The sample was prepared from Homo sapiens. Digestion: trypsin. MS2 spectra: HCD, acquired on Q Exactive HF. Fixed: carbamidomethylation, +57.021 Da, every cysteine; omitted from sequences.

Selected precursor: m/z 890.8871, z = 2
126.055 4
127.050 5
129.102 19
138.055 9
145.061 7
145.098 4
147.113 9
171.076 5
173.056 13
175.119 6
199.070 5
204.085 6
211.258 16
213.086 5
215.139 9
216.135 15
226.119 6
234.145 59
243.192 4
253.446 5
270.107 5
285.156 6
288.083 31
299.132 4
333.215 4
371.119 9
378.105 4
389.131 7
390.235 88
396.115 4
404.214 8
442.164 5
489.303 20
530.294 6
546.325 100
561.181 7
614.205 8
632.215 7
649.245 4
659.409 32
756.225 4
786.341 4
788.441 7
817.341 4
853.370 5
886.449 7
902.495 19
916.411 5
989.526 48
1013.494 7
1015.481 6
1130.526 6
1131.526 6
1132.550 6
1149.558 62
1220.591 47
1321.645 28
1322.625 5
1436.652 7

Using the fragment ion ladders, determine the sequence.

The precursor ion at m/z 890.8871 carries charge 2+, so its neutral mass is 1779.760 Da.

Start at 19.018 (water plus a proton) and follow the y series from the C-terminus:
y1 147.113: +128.095 = K
y2 234.145: +87.032 = S
y3 333.215: +99.070 = V
y4 390.235: +57.020 = G
y5 489.303: +99.068 = V
y6 546.325: +57.022 = G
y7 659.409: +113.084 = L/I
y9 902.495: +243.086 = a gap that may be D + Q, or E + N, or G + W (this step gives no order)
y10 989.526: +87.031 = S
y11 1149.558: +160.032 = C(+57.02)
y12 1220.591: +71.033 = A
y13 1321.645: +101.054 = T
Remainder from the last y ion to MH+: 459.12 = a gap that this step does not resolve

For the b series, read from the N-terminus and start from a proton (1.007):
b2 173.056: +172.049 = a gap that may be D + G (this step gives no order)
b3 288.083: +115.027 = possibly D
b 561.181: +273.098 = a gap that may be C(+57.02) + L/I, or S + W (this step gives no order)
b 632.215: +71.034 = A

Between the cleavages of b 288.083 and y 1321.645, by the precursor mass: 172.05 = a gap that may be D + G (this step gives no order)

Partial sequence: [gap 172.049][gap 115.027][gap 172.05]TACS[gap 243.086]LGVGVSK. Read L as L or I.

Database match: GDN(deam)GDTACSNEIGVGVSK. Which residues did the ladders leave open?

Gap 172.049 -> GD (172.048)
Gap 115.027 -> N(deam) (115.027)
Gap 172.05 -> GD (172.048)
Gap 243.086 -> NE (243.086)
Calculated mass 1779.758 Da; observed 1779.760 Da.

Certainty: 99%
Fragment assignments: 129.102 y1-H2O; 145.061 a2; 147.113 y1; 173.056 b2; 216.135 y2-H2O; 234.145 y2; 288.083 b3; 333.215 y3; 389.131 internal-N(deam)GDT; 390.235 y4; 489.303 y5; 546.325 y6; 561.181 b6; 614.205 b7-H2O; 632.215 b7; 659.409 y7; 853.370 y17-H2O²⁺; 902.495 y9; 989.526 y10; 1149.558 y11; 1220.591 y12; 1321.645 y13